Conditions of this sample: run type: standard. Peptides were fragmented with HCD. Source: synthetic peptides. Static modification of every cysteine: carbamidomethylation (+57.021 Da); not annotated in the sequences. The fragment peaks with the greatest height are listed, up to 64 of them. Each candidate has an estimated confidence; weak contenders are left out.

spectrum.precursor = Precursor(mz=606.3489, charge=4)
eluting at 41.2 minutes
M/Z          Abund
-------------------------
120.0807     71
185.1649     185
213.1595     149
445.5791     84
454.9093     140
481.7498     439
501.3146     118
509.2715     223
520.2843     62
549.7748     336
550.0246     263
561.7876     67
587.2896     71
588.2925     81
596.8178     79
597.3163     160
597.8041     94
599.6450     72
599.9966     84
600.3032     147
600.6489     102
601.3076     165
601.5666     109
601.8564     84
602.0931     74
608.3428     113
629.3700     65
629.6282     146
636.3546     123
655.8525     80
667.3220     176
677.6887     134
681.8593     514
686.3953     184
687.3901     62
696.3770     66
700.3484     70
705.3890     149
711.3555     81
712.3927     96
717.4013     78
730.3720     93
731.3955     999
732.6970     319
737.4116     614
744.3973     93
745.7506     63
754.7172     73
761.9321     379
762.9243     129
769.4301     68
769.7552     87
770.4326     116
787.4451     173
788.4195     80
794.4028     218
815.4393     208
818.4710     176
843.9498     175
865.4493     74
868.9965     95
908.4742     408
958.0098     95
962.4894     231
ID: LVAICHPLRYSVIITGQQVVR, probability 0.90
Calculated mass: 2421.3679 Da; Explained intensity: 26%; Bonds covered: 9 of 20; Observed mass: 2421.366 Da
Fragment annotation: {"737.4116": "y19^3", "761.9321": "b13^2", "185.1649": "a2", "686.3953": "y6", "818.4710": "b14^2", "787.4451": "y7", "213.1595": "b2", "705.3890": "b12^2", "501.3146": "y4", "770.4326": "y20^3", "868.9965": "b15^2", "655.8525": "b11^2", "602.0931": "p-NH3^4", "769.4301": "y7-H2O", "696.3770": "b12-H2O^2", "629.3700": "y5", "520.2843": "LRYS internal"}